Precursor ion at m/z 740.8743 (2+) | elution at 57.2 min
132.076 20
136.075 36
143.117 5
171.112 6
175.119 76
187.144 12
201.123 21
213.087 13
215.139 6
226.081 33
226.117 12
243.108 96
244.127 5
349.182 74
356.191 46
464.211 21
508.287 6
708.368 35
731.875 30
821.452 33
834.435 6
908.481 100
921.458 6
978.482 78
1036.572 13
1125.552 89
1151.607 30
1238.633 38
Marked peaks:
- b2, 243.11
- y11, 1125.55
- y10, 978.48
- y1, 175.12
- y3, 349.18
- b3, 356.19
- y12, 1238.63
- b2-NH3, 226.08
- y4, 464.21
- internal TV, 201.12
- y8, 834.44
- y9, 921.46
Peptide: NQLFGSGTVLDSSR
Certainty: 99%
Precursor error: +1.5 ppm
Intensity explained: 62%
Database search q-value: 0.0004
Order not shown by the fragments: N1-Q2, G7-L10

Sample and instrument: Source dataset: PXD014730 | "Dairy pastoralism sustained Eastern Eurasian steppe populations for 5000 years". Sample details: organism: Homo sapiens (ancient); material: dental calculus; extract: demineralized, SP3 protein extraction. Digestion was done with trypsin. Acquisition was done on Q Exactive.